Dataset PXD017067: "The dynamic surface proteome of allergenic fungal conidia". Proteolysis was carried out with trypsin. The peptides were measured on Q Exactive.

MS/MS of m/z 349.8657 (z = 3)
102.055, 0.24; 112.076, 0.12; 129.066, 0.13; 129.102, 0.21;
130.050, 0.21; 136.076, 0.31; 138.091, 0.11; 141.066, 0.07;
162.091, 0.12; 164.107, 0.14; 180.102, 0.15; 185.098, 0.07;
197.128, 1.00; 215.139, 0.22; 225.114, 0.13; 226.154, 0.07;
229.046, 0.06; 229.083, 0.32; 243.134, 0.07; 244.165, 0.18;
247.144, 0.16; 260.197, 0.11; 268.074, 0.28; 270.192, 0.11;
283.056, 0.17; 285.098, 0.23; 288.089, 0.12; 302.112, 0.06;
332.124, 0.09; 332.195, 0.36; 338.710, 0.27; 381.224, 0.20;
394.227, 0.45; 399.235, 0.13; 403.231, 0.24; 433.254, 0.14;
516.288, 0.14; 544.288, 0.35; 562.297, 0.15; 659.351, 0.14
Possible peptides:
#1 ELELRYPK - probable, 90%
PTMs: none; Formula: C48H78N12O14; Backbone bonds with an ion: 3 of 7; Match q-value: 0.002; Neutral mass: 1046.575 Da
Peak identities: 244.17 = y2; 338.71 = y5++; 403.23 = y6++; 243.13 = b2; 129.10 = y1-H2O; 226.15 = y2-H2O; 394.23 = y6-H2O++; 102.06 = a1; 215.14 = a2; 381.22 = internal ELR-H2O; 399.24 = internal ELR; 433.25 = internal LRY; 562.30 = internal ELRY; 136.08 = Y immonium